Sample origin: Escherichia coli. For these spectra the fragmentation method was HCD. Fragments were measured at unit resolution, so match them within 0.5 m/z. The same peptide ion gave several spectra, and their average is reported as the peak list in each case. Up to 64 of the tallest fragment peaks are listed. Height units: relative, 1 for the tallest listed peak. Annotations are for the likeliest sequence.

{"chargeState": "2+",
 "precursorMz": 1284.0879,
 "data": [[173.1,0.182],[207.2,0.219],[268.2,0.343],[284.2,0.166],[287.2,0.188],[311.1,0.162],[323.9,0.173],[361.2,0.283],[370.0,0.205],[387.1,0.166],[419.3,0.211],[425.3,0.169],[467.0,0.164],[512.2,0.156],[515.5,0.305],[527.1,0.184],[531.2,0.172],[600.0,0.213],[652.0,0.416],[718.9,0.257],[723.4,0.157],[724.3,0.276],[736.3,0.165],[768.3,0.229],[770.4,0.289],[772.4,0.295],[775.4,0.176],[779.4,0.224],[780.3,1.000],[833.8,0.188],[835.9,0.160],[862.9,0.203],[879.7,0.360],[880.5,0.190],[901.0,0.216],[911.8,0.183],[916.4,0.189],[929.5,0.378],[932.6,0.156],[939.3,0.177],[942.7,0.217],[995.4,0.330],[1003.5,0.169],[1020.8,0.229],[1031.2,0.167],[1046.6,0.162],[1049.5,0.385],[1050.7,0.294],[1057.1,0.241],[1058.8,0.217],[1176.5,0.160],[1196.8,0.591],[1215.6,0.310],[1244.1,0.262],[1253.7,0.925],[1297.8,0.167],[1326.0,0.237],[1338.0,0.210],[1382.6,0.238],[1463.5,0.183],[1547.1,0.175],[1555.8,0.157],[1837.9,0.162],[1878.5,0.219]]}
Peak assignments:
m/z 361.2: y3 +ADR
m/z 652.0: y6 +YGA
m/z 723.4: y7 +A
m/z 780.3: y8 +G
m/z 879.7: y9 +V
m/z 1049.5: y11 +GI
m/z 1196.8: y12 +F
m/z 1253.7: y13 +G
m/z 1382.6: y14 +E
m/z 1837.9: y17 +YEY
m/z 173.1: b2 +GD
m/z 311.1: b4-H2O
m/z 425.3: b6-H2O
m/z 512.2: b7-H2O
m/z 880.5: y9 iso1
m/z 1050.7: y11 iso1
Sequences that fit:
1. GDGVGGSISYEYEGFGIVGAYGAADR, 0.90
Modified residues: none | Chemical formula: C113H163N29O40 | Calculated monoisotopic mass: 2566.1612 Da | Share of listed intensity explained: 36% | Source protein: Outer membrane porin F (ompF, P02931) | Protein's organism: Escherichia coli | Stretches of unproven order: G1-D2, G3-S9, Y10-Y12, G16-I17, Y21-A23, A24-R26